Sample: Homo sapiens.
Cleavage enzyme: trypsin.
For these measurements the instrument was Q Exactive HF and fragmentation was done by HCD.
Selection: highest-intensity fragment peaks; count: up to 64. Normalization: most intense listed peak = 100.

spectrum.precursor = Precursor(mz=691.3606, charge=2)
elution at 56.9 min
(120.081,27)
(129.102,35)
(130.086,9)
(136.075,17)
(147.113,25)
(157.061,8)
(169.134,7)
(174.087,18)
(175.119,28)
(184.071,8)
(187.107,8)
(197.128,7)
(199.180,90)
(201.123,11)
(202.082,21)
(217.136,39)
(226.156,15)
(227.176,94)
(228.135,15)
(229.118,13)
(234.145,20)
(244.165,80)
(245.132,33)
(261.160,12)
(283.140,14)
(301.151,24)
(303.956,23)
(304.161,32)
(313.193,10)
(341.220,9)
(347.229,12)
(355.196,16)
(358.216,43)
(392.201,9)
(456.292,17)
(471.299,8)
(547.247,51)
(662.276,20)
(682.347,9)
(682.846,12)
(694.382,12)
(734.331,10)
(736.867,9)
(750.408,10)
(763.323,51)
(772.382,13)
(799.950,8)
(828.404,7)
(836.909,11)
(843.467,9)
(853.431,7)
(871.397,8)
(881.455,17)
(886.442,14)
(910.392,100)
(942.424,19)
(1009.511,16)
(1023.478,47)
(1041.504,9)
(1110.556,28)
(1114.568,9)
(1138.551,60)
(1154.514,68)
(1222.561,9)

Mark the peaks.
147.11: y1+ | 244.17: y2+ | 750.41: b5+ | 881.46: b6+ | 1009.51: b7+ | 1138.55: b8+ | 129.10: y1-H2O+ | 130.09: y1-NH3+ | 226.16: y2-H2O+ | 355.20: y3-H2O+ | 1110.56: a8+ | 682.35: p-H2O++ | 682.85: p-NH3++ | 120.08: imm(F)

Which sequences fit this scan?
  RLFFWMQEPK | 99%
Likely also present: IIMLFTDGGEER (2+), giving 175.12: y1+ | 227.18: b2+ | 304.16: y2+ | 358.22: b3+ | 471.30: b4+ | 547.25: y5+ | 662.28: y6+ | 763.32: y7+ | 910.39: y8+ | 1023.48: y9+ | 1154.51: y10+